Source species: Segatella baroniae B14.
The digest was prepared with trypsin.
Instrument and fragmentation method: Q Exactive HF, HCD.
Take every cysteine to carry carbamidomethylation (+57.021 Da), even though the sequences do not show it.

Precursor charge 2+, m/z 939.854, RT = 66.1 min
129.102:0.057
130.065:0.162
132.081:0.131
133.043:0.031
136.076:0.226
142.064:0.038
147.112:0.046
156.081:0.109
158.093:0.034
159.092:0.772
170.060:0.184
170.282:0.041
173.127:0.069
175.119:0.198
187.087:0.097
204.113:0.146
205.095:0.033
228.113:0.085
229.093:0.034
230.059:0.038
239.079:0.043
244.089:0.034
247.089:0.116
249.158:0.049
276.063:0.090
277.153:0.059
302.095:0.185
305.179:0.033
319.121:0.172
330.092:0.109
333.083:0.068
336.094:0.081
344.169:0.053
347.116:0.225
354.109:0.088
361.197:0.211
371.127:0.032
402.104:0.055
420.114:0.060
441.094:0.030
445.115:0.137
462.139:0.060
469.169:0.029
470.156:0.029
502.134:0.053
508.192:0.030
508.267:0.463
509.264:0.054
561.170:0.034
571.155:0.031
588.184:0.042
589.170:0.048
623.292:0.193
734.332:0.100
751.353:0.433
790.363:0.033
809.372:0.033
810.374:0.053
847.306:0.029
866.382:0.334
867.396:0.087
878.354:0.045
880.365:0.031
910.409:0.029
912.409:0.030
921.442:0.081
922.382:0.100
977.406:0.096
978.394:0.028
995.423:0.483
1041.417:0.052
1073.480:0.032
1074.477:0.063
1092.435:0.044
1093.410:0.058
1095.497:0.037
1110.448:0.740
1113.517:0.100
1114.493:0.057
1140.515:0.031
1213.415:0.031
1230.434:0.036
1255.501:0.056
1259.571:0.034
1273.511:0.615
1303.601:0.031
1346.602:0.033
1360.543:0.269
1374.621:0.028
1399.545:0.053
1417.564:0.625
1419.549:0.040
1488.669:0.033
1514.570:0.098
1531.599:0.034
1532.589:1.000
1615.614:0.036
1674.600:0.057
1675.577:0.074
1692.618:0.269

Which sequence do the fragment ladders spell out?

The precursor m/z of 939.854 at charge 2+ translates to a neutral mass of 1877.693 Da.

y ladder from the C-terminus, baseline water + proton = 19.018:
y1 175.119: +156.101 = R
y2 361.197: +186.078 = W
y3 508.267: +147.070 = F
y4 623.292: +115.025 = D
y5 751.353: +128.061 = Q
y6 866.382: +115.029 = D
y7 995.423: +129.041 = E
y8 1110.448: +115.025 = D
y9 1273.511: +163.063 = Y
y10 1360.543: +87.032 = S
y11 1417.564: +57.021 = G
y12 1532.589: +115.025 = D
y13 1692.618: +160.029 = C(+57.02)
From the final y ion to the whole peptide (MH+): 186.08 = W

b ladder, starting at 1.007 for a proton, read from the N-terminus:
b2 347.116: +346.109 = a gap consistent with C(+57.02) + W
b3 462.139: +115.023 = D

Result: WCDGSYDEDQDFWR, 1877.695 Da (calculated).

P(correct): 99%
Ions assigned: 1532.589 y12; 159.092 imm(W); 1110.448 y8; 1417.564 y11; 1273.511 y9; 995.423 y7; 508.267 y3; 751.353 y5; 866.382 y6; 1692.618 y13; 1360.543 y10; 136.076 imm(Y); 347.116 b2; 361.197 y2; 175.119 y1; 623.292 y4; 319.121 a2; 734.332 y5-NH3; 1514.570 y12-H2O; 977.406 y7-H2O; 276.063 CD internal; 1675.577 y13-NH3; 462.139 b3; 1093.410 y8-NH3; 1674.600 y13-H2O; 1255.501 y9-H2O; 1399.545 y11-H2O; 344.169 y2-NH3; 1092.435 y8-H2O; 588.184 b5-H2O; 158.093 y1-NH3; 133.043 imm(C(cam)); 978.394 y7-NH3